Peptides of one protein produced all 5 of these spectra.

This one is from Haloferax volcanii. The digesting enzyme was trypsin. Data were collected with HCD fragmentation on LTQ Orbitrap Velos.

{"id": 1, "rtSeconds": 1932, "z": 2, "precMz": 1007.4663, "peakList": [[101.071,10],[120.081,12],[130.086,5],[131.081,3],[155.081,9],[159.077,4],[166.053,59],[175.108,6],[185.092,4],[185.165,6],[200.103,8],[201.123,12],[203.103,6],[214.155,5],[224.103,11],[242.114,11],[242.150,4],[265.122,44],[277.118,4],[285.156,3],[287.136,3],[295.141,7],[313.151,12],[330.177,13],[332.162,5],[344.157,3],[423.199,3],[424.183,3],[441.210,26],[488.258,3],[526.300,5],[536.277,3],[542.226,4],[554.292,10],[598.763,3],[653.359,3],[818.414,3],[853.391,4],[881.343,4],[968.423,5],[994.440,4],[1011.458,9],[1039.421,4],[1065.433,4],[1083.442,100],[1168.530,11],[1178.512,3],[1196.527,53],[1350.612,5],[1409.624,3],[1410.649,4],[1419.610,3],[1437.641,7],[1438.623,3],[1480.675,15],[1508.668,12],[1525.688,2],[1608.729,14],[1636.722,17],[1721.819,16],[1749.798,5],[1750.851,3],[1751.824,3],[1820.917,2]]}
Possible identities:
1. TTFESMRDDLPGSAQIVM(ox) (0.99)
Identified fragments: y1 166.05 | y2 265.12 | y8 818.41 | b2 203.10 | b7 853.39 | b8 968.42 | b9 1083.44 | b9(2+) 542.23 | b10 1196.53 | b10(2+) 598.76 | b12 1350.61 | b13 1437.64 | b14 1508.67 | b15 1636.72 | b16 1749.80 | y2-CH4SO 201.12 | y4-H2O 488.26 | b2-H2O 185.09 | b3-H2O 332.16 | b9-H2O 1065.43 | b10-H2O 1178.51 | b13-H2O 1419.61 | a2 175.11 | a10 1168.53 | a14 1480.68 | a15 1608.73 | a16 1721.82 | internal-SA-CO 131.08 | internal-PG 155.08 | internal-SA 159.08 | internal-AQ 200.10 | internal-QI-CO 214.16 | internal-PGS-H2O 224.10 | internal-PGS 242.11 | internal-QI 242.15 | internal-FE 277.12 | internal-SAQ 287.14 | internal-PGSA 313.15 | internal-GSAQ 344.16 | internal-PGSAQ 441.21 | internal-PGSAQI 554.29 | Imm-Q 101.07 | Imm-F 120.08

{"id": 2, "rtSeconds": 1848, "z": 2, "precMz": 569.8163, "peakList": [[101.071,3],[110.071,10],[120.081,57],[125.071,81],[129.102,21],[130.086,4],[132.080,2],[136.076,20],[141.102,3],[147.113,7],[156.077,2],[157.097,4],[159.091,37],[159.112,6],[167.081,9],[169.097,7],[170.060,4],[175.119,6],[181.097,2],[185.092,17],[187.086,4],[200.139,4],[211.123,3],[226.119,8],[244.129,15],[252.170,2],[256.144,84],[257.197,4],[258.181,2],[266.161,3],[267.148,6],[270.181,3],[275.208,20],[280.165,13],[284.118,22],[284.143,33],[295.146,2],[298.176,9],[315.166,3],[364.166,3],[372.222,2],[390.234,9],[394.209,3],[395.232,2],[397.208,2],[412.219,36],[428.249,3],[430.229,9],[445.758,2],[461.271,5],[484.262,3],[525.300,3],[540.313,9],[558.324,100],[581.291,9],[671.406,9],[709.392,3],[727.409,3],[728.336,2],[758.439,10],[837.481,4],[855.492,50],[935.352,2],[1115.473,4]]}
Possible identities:
1. PWPSIPADKK (0.98)
Identified fragments: y1 147.11 | y2 275.21 | y3 390.23 | y4 461.27 | y5 558.32 | y6 671.41 | y7 758.44 | y8 855.49 | y8(2+) 428.25 | y1-H2O 129.10 | y1-NH3 130.09 | y2-H2O 257.20 | y2-NH3 258.18 | y3-H2O 372.22 | y5-H2O 540.31 | y8-H2O 837.48 | a2 256.14 | internal-PA-CO 141.10 | internal-PS-CO 157.10 | internal-PS-H2O 167.08 | internal-PA 169.10 | internal-PS 185.09 | internal-DK 244.13 | internal-PSI-H2O 280.17 | internal-PSI 298.18 | internal-ADK 315.17 | internal-IPAD 397.21 | internal-PADK 412.22 | internal-PSIPAD 581.29 | Imm-W 159.09

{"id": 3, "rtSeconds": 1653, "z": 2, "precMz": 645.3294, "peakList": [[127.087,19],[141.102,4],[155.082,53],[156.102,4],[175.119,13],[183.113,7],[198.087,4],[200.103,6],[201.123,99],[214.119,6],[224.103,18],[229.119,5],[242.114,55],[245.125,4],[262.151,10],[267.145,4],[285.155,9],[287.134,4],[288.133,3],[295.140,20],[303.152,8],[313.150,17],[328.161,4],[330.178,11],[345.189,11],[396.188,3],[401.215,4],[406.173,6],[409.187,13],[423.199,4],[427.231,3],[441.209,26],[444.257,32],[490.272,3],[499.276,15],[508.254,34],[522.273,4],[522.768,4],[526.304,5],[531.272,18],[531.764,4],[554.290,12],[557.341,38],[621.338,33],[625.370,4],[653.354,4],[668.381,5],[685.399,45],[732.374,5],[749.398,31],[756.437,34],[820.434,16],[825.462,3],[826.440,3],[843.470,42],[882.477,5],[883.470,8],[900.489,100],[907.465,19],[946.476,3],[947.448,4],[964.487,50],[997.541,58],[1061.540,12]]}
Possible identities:
1. DLPGSAQIVM(ox)SR (0.99)
Identified fragments: y1 175.12 | y2 262.15 | y3 409.19 | y4 508.25 | y5 621.34 | y6 749.40 | y7 820.43 | y8 907.47 | y9 964.49 | y10 1061.54 | y10(2+) 531.27 | b2 229.12 | y2-NH3 245.13 | y3-CH4SO 345.19 | y4-CH4SO 444.26 | y5-CH4SO 557.34 | y6-CH4SO 685.40 | y6-NH3 732.37 | y7-CH4SO 756.44 | y8-CH4SO 843.47 | y9-CH4SO 900.49 | y9-H2O 946.48 | y10-CH4SO 997.54 | y10-CH4SO(2+) 499.28 | y10-H2O(2+) 522.27 | a2 201.12 | internal-PGS-H2O 224.10 | internal-PGS 242.11 | internal-SAQ 287.13 | internal-PGSA 313.15 | internal-PGSAQ 441.21 | internal-PGSAQI 554.29

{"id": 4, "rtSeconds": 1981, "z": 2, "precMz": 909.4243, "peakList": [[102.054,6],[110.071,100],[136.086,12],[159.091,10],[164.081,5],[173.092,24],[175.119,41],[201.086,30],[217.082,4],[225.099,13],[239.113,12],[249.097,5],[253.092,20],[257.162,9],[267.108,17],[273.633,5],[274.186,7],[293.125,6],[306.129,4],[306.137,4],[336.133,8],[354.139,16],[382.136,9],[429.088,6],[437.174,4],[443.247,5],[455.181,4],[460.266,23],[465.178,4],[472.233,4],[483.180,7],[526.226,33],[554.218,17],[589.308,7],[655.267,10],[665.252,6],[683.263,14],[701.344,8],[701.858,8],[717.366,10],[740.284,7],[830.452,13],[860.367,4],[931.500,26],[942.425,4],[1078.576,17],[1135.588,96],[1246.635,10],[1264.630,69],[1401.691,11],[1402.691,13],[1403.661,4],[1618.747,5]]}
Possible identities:
1. AETDHEGFTLQEWVR (0.99)
Identified fragments: y1 175.12 | y2 274.19 | y3 460.27 | y4 589.31 | y5 717.37 | y6 830.45 | y7 931.50 | y8 1078.58 | y9 1135.59 | y10 1264.63 | y11 1401.69 | y11(2+) 701.34 | b2 201.09 | b5 554.22 | b6 683.26 | b7 740.28 | y2-NH3 257.16 | b6-H2O 665.25 | a2 173.09 | a5 526.23 | a6 655.27 | internal-TD 217.08 | internal-DH-CO 225.10 | internal-HE-CO 239.11 | internal-HE-H2O 249.10 | internal-DH 253.09 | internal-HE 267.11 | internal-TDH-H2O 336.13 | internal-TDH 354.14 | internal-DHE 382.14 | internal-ETDH 483.18 | Imm-E 102.05 | Imm-H 110.07 | Imm-W 159.09 | y11 M+1 1402.69

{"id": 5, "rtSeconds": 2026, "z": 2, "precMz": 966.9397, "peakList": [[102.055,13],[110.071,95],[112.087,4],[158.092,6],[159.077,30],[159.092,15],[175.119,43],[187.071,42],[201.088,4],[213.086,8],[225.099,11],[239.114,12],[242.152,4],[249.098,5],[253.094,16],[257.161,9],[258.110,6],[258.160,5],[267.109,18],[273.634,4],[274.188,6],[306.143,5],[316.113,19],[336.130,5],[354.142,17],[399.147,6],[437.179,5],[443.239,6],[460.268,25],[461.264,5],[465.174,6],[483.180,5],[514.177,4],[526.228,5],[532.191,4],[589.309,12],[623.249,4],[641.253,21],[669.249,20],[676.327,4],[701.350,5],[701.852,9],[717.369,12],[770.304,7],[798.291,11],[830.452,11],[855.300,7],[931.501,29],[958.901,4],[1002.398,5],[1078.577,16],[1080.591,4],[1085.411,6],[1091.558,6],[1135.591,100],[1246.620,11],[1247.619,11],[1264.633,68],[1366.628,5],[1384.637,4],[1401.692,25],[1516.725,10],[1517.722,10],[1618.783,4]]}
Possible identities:
1. DAETDHEGFTLQEWVR (0.99)
Identified fragments: y1 175.12 | y2 274.19 | y3 460.27 | y4 589.31 | y5 717.37 | y6 830.45 | y7 931.50 | y8 1078.58 | y9 1135.59 | y10 1264.63 | y11 1401.69 | y11(2+) 701.35 | y12 1516.73 | b2 187.07 | b3 316.11 | b5 532.19 | b6 669.25 | b7 798.29 | y1-NH3 158.09 | y2-NH3 257.16 | y3-NH3 443.24 | y10-H2O 1246.62 | b5-H2O 514.18 | b10-H2O 1085.41 | a2 159.08 | a6 641.25 | internal-AE 201.09 | internal-DH-CO 225.10 | internal-HE-CO 239.11 | internal-LQ 242.15 | internal-HE-H2O 249.10 | internal-DH 253.09 | internal-QE 258.11 | internal-HE 267.11 | internal-GFT 306.14 | internal-TDH-H2O 336.13 | internal-TDH 354.14 | internal-ETDH 483.18 | Imm-E 102.06 | Imm-H 110.07 | Imm-R-NH3 112.09 | Imm-W 159.09 | y10-H2O M+1 1247.62 | y12 M+1 1517.72

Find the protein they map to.
Dihydrofolate reductase HdrA (hdrA, P15093).

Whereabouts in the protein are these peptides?
PWPSIPADKK (22-31), TTFESMRDDLPGSAQIVM (47-64), DLPGSAQIVMSR (55-66), DAETDHEGFTLQEWVR (142-157), AETDHEGFTLQEWVR (143-157).

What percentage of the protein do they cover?
Covered: 46 of 162 residues = 28%.